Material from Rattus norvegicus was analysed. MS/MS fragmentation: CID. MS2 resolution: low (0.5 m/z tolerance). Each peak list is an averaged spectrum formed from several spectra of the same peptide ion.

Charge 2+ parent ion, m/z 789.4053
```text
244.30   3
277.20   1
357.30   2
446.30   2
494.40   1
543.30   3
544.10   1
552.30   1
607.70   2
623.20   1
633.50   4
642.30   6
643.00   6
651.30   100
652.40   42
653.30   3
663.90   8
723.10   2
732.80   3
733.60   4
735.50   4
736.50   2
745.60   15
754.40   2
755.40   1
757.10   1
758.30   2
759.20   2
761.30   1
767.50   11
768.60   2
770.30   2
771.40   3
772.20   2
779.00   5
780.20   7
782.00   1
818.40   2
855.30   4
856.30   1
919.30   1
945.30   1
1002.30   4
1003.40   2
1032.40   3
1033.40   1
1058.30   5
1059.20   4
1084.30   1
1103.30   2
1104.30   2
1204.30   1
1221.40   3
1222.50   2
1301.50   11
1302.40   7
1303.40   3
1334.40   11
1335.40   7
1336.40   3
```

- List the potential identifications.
  IYPTTFTMEHIPK
Match confidence: almost certain

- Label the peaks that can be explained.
  m/z 357.30: y3+
m/z 754.40: y6+
m/z 855.30: y7+
m/z 1002.30: y8+
m/z 1103.30: y9+
m/z 1301.50: y11+
m/z 651.30: y11++
m/z 732.80: y12++
m/z 1221.40: b10+
m/z 1334.40: b11+
m/z 780.20: prec-H2O++
m/z 755.40: y6+ M+1
m/z 856.30: y7+ M+1
m/z 1003.40: y8+ M+1
m/z 1104.30: y9+ M+1
m/z 1222.50: b10+ M+1
m/z 1302.40: y11+ M+1
m/z 1335.40: b11+ M+1

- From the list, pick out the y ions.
  y3, y6, y7, y8, y9, y11 and y12.

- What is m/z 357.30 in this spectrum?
  At m/z 357.30: y3+, corresponding to the last 3 residues (IPK), charge 1+.

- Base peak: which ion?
  m/z 651.30 = y11++; the last 11 residues (PTTFTMEHIPK), charge 2+.